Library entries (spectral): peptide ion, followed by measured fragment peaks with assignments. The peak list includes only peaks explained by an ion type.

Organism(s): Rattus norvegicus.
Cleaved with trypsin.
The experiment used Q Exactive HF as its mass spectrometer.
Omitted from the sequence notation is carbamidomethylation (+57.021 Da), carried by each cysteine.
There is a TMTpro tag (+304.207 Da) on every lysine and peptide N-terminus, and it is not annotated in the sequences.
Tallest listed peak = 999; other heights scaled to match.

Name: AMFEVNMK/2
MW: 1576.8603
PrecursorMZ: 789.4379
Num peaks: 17
120.0808 293 immonium F
305.2146 509 intact tag
348.2567 194 a1
376.2520 417 b1
451.3202 598 y1
507.2923 236 b2
582.3610 189 y2
654.3616 217 b3
696.4041 297 y3
783.4031 610 b4
795.4727 224 y4
882.4718 314 b5
924.5170 136 y5
996.5139 363 b6
1127.5552 154 b7
1202.6240 151 y7
1577.8682 999 p
Reliability: high

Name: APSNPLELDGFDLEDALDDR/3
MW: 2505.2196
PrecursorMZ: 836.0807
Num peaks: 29
120.0808 130 immonium F
175.1190 110 y1
183.1492 93 int. PL-CO
211.1442 61 int. PL
290.1461 155 y2
305.2146 54 intact tag
340.1870 106 int. PLE
348.2568 75 a1
376.2518 199 b1
405.1731 39 y3
542.3263 35 b3-H2O
560.3375 55 b3
589.2945 143 y5
646.3847 43 a4
656.3693 95 b4-H2O
674.3800 999 b4
704.3217 85 y6
771.4329 147 b5
833.3635 93 y7
856.5208 33 a6
884.5165 88 b6
946.4482 146 y8
1013.5592 110 b7
1061.4753 162 y9
1208.5420 60 y10
1265.5656 212 y11
1380.5924 148 y12
1493.6772 92 y13
1622.7185 55 y14
Reliability: high

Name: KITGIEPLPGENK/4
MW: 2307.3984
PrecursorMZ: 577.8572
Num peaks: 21
155.0815 92 int. PG
284.1241 62 int. PGE
305.2143 78 intact tag
451.3198 114 y1
565.3629 141 y2
694.4055 61 y3
734.3997 27 y4-NH3
737.5161 43 b1
751.4269 217 y4
831.4513 53 y5-NH3
848.4791 589 y5
850.6005 48 b2
951.6484 63 b3
1008.6694 352 b4
1093.7590 160 a5
1121.7533 362 b5
1222.8013 108 a6
1250.7961 999 b6
1347.8490 297 b7
1432.9379 75 a8
1460.9330 129 b8
Reliability: high